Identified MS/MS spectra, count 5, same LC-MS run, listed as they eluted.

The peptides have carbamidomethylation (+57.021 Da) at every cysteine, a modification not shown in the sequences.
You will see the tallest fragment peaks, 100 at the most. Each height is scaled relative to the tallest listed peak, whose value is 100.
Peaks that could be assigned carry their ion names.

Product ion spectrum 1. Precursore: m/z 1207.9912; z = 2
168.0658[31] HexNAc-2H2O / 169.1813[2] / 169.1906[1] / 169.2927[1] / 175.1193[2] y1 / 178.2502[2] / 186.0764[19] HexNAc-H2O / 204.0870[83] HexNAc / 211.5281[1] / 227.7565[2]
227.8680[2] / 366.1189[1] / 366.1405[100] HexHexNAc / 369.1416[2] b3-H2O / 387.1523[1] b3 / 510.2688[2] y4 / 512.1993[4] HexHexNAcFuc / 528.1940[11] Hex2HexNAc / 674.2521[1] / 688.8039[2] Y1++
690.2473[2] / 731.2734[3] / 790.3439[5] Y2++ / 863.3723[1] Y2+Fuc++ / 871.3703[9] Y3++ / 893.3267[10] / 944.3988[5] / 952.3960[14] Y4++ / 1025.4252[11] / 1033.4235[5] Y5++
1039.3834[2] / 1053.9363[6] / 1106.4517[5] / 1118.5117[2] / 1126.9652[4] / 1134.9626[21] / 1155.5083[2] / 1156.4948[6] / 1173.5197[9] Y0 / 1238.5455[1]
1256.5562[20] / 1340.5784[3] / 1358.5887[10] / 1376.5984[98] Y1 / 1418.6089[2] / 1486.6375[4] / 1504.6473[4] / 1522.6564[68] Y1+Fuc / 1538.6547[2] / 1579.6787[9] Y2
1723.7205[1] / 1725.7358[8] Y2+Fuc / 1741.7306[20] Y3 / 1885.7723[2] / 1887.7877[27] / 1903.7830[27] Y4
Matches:
1. EEQYN[Glycan:HexNAc3Hex3Fuc1]STFR [90%]
Theoretical neutral mass: 2413.9643 Da
Precursor error: +1.5 ppm
Species: Homo sapiens
Observed mass: 2413.968 Da

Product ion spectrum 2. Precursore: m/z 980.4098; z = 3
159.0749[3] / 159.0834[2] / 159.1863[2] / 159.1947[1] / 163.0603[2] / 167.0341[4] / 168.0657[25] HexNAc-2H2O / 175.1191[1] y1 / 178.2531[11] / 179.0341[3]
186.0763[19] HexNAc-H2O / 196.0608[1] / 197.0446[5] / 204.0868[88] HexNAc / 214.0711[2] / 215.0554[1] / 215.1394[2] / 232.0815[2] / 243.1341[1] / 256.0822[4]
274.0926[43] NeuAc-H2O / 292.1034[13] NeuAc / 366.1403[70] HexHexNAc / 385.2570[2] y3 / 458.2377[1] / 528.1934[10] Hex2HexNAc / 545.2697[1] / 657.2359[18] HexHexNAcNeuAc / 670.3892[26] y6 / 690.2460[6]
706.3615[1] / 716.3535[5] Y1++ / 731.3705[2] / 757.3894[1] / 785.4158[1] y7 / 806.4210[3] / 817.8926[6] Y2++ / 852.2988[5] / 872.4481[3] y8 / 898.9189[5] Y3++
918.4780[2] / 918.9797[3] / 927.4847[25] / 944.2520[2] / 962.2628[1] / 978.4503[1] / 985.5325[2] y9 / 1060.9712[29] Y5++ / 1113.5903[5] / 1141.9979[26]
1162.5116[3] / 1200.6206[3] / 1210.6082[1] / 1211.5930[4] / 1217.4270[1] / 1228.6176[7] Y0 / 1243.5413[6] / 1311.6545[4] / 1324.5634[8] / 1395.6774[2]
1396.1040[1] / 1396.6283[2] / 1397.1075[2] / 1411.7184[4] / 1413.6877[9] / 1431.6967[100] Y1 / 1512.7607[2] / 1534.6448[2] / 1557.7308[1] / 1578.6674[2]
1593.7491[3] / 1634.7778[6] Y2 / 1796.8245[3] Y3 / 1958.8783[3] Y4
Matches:
1. EN[Glycan:HexNAc3Hex5NeuAc1]ISDPTSPLR [90%]
Theoretical neutral mass: 2938.2072 Da
Precursor error: +0.1 ppm
Species: Homo sapiens
Observed mass: 2938.208 Da

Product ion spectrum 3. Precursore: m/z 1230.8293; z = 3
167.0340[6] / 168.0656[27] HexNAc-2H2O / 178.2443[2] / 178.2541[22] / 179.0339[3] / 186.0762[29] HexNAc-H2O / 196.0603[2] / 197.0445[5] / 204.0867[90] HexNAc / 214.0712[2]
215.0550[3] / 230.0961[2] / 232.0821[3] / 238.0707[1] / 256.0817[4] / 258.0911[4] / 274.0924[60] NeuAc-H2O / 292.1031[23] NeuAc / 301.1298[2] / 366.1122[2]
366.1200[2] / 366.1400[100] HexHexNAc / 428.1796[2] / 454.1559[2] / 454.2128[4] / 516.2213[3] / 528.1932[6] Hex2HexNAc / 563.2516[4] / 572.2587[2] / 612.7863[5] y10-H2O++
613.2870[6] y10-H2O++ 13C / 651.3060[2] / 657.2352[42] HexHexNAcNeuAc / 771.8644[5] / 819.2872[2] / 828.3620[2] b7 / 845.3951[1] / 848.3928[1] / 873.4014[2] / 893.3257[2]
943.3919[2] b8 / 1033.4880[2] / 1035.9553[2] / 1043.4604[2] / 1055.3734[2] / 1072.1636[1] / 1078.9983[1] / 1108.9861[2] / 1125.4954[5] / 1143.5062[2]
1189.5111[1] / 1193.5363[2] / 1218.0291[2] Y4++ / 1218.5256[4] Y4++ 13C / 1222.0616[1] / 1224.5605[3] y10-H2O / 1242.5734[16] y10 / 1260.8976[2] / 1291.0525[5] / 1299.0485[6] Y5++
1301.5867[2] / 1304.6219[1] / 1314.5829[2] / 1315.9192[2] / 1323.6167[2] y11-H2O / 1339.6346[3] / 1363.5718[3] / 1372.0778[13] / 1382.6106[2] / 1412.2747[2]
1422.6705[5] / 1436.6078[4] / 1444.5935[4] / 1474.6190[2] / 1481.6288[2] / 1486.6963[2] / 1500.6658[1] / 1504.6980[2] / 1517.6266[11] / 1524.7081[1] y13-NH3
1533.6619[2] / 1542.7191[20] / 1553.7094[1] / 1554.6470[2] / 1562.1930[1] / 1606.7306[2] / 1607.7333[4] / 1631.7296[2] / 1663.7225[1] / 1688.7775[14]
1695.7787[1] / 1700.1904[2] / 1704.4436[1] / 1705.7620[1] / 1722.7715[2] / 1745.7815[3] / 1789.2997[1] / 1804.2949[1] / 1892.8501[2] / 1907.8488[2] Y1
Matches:
1. YEAVSFMDVN[Glycan:HexNAc3Hex4Fuc1NeuAc2]STWR [90%]
Theoretical neutral mass: 3689.4595 Da
Precursor error: +1.8 ppm
Species: Homo sapiens
Observed mass: 3689.466 Da

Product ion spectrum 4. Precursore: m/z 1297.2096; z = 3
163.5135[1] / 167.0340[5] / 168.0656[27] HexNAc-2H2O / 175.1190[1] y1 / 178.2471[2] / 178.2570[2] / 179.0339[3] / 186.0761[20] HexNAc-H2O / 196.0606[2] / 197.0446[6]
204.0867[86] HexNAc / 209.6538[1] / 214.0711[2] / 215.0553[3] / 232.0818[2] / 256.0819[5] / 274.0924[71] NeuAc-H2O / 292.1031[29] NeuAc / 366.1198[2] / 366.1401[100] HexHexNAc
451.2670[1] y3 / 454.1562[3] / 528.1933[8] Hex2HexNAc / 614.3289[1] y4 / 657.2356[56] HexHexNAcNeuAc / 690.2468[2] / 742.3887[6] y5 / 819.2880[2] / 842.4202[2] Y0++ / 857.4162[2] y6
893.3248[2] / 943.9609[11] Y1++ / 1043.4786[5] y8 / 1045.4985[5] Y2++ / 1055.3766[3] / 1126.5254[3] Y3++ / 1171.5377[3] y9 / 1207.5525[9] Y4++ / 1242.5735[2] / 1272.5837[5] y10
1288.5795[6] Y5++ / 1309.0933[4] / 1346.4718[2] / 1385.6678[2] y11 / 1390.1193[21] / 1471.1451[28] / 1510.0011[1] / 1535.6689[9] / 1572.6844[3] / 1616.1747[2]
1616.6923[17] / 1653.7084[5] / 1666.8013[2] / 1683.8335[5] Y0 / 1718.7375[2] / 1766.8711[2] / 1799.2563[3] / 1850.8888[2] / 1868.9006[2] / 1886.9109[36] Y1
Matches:
1. LAN[Glycan:HexNAc4Hex5NeuAc2]LTQGEDQYYLR with an M+1 precursor [90%]
Theoretical neutral mass: 3887.5988 Da
Species: Homo sapiens
Observed mass: 3888.607 Da (M+1 peak)

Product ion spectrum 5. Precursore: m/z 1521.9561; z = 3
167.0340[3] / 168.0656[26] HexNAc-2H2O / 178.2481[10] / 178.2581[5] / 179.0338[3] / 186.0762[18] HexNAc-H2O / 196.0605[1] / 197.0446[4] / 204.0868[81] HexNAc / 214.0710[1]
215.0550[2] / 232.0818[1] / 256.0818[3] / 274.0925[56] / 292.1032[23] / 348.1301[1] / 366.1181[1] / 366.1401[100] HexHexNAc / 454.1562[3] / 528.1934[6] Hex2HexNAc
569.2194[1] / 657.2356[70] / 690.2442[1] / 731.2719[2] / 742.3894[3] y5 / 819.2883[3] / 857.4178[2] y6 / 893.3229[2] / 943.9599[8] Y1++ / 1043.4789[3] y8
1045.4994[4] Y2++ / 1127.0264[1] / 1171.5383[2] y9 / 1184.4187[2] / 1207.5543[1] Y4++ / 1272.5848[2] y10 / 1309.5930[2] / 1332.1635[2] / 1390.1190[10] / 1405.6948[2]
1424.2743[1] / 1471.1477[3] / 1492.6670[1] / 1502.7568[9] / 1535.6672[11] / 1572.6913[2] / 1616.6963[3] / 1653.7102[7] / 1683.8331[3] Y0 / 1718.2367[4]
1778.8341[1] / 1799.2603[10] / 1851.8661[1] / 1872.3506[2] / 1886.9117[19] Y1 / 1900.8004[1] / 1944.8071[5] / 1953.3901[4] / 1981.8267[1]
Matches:
1. LANLTQGEDQYYLR carrying about 2880 Da of N-glycan of unsettled composition [90%]
Observed mass: 4562.846 Da

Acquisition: This one is from Homo sapiens. Enzymatic digestion was performed using trypsin. Acquisition: HCD on Orbitrap Fusion Lumos.